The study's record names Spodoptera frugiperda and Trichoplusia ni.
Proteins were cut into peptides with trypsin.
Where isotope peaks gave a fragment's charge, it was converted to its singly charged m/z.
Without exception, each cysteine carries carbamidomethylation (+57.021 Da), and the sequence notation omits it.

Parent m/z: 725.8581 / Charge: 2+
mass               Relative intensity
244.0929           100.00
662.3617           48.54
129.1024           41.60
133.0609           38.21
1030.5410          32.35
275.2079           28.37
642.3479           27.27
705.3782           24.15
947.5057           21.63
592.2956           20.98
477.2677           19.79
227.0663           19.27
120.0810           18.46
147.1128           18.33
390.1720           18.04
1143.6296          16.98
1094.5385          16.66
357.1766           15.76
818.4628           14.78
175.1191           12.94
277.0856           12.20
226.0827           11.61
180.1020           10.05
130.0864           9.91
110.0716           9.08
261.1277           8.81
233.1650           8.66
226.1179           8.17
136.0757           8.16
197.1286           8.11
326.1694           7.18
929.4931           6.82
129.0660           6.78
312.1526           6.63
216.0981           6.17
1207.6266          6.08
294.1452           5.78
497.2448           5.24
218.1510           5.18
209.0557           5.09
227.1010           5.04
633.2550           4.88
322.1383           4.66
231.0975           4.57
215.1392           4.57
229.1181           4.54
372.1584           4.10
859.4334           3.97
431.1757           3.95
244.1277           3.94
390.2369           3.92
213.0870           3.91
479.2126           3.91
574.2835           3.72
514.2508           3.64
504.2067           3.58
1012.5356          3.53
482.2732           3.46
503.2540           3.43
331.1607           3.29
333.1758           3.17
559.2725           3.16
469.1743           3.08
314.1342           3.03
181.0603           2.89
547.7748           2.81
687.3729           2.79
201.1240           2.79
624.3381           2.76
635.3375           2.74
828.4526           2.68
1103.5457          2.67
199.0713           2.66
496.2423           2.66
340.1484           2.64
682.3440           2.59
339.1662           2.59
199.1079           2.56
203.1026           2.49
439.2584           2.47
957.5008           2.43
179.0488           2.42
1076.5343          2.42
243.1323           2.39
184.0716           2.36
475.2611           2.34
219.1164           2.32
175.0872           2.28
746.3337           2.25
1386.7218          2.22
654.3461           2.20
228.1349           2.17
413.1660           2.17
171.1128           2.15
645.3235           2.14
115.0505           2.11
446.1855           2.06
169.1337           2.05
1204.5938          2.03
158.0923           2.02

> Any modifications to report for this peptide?
Yes, the peptide carries oxidation on M4.

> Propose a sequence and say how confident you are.
DQIM(+15.99)EIIDSDKK
How sure: 0.99

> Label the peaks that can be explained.
m/z 129.10: y1-H2O
m/z 130.09: y1-NH3
m/z 147.11: y1
m/z 201.12: int ID-CO
m/z 215.14: int EI-CO
m/z 216.10: a2
m/z 226.08: b2-H2O
m/z 227.07: b2-NH3
m/z 229.12: int ID
m/z 243.13: int EI
m/z 244.09: b2
m/z 244.13: int DK
m/z 261.13: int IM(+15.99)
m/z 275.21: y2
m/z 277.09: int M(+15.99)E
m/z 331.16: int SDK
m/z 339.17: b3-H2O
m/z 340.15: b3-NH3
m/z 357.18: b3
m/z 372.16: int IM(+15.99)E-H2O
m/z 390.17: int IM(+15.99)E
m/z 390.24: y3
m/z 431.18: int IDSD
m/z 446.19: int DSDK
m/z 477.27: y4
m/z 503.25: int IM(+15.99)EI
m/z 547.77: y9(2+)
m/z 574.28: y5-H2O
m/z 592.30: y5
m/z 633.26: b5
m/z 682.34: b6-CH4SO
m/z 687.37: y6-H2O
m/z 705.38: y6
m/z 746.33: b6
m/z 818.46: y7
m/z 929.49: y8-H2O
m/z 947.51: y8
m/z 1030.54: y9-CH4SO
m/z 1076.53: y9-H2O
m/z 1094.54: y9
m/z 1143.63: y10-CH4SO
m/z 1207.63: y10

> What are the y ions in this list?
y1, y2, y3, y4, y5, y6, y7, y8, y9 and y10.

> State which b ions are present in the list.
b2, b3, b5 and b6.

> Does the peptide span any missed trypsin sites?
1; cleavage was missed after K11.

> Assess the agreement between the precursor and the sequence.
We calculate m/z 725.8583, so the error is -0.3 ppm.